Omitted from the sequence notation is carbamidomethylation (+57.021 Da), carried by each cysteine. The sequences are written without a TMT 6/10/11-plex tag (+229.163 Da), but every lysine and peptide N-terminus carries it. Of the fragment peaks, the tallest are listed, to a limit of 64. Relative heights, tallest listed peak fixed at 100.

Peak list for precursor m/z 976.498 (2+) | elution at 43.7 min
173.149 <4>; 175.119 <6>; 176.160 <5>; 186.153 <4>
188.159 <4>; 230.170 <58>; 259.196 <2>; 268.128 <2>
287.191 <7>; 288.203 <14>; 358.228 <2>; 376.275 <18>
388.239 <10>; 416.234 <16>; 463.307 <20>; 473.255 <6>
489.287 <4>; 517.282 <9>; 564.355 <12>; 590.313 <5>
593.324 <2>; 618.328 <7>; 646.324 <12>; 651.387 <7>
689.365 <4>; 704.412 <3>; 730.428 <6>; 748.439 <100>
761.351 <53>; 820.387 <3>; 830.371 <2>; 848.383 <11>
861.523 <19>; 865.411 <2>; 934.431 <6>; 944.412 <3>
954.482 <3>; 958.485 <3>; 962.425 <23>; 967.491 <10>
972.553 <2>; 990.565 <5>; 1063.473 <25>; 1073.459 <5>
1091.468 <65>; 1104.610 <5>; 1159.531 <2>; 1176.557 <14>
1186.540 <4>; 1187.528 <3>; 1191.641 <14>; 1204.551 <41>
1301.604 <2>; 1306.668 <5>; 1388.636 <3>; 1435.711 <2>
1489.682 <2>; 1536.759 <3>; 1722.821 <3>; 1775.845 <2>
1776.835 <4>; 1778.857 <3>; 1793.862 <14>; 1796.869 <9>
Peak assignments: y1 at 376.28, y2 at 463.31, y3 at 564.36, y4 at 651.39, y5 at 748.44, y6 at 861.52, y7 at 990.57, y8 at 1104.61, y9 at 1191.64, y10 at 1306.67, y11 at 1435.71, y12 at 1536.76, b1 at 287.19, b2 at 416.23, b3 at 517.28, b4 at 646.32, b5 at 761.35, b6 at 848.38, b7 at 962.43, b8 at 1091.47, b9 at 1204.55, b10 at 1301.60, b11 at 1388.64, b12 at 1489.68, y5-18 at 730.43, y7-18 at 972.55, b6-18 at 830.37, b7-18 at 944.41, b8-18 at 1073.46, b9-18 at 1186.54, b9-17 at 1187.53, a1 at 259.20, a2 at 388.24, a3 at 489.29, a4 at 618.33, a6 at 820.39, a7 at 934.43, a8 at 1063.47, a9 at 1176.56, prec-18^2+ at 967.49, intact tag at 230.17
Peptide: GETEDSNELPSTSK
Estimated probability: 0.99
Mods: only the fixed ones | Formula: C75[13C]8H136N18[15N]2O33 | Monoisotopic mass: 1950.9788 Da | Backbone bonds with an ion: 13 of 13 | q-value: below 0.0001 | Precursor neutral mass: 1950.981 Da | Stretches of unproven order: none

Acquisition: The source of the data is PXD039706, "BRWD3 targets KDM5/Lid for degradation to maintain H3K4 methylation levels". The sample derives from Drosophila melanogaster. Sample details: material: embryos; time: 18-24 h after egg laying; extract: anti-HA immunoprecipitation; mixed conditions: BRWD3-HA IP and Oregon-R control IP, 3 replicates each. Digestion: trypsin. The mass spectrometer used was Orbitrap Fusion, with HCD as the fragmentation method.